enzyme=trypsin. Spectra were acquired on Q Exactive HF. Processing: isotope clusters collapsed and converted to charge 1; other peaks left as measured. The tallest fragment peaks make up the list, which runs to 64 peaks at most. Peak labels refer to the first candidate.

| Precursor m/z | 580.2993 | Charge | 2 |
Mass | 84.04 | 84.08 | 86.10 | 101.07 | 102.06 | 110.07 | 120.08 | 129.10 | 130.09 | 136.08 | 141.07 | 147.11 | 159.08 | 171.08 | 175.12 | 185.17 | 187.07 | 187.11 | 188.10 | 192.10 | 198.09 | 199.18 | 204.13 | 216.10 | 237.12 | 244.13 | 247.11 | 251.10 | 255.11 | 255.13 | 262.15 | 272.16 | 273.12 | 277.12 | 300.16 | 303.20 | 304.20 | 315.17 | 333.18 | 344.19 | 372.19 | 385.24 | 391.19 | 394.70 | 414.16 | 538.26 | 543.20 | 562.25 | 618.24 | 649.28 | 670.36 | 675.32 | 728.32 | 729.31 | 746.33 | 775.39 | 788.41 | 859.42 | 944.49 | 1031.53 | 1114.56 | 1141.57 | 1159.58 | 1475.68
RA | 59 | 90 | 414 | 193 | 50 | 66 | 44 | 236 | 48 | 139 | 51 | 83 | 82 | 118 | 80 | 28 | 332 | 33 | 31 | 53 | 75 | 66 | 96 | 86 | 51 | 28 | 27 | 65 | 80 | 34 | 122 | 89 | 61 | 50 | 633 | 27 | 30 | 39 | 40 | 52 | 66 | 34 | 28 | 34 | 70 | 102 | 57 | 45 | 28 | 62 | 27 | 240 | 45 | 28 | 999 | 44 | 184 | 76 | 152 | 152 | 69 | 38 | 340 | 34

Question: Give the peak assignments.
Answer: 84.04 (immonium E-H2O); 86.10 (immonium L/I); 101.07 (a1); 102.06 (immonium E); 110.07 (immonium H); 120.08 (immonium F); 175.12 (y1); 188.10 (a2); 198.09 (b2-H2O); 216.10 (b2); 244.13 (internal SGV); 255.11 (b3-H2O); 262.15 (y2); 273.12 (b3); 344.19 (a4); 372.19 (b4); 391.19 (y3); 394.70 (y6²⁺); 538.26 (y4); 675.32 (y5); 788.41 (y6); 944.49 (y8); 1031.53 (y9); 1159.58 (precursor)

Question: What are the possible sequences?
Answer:
#1 (+57.02)-ASGVLHFESR [85%]

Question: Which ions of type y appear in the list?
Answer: y1, y2, y3, y4, y5, y6, y8 and y9.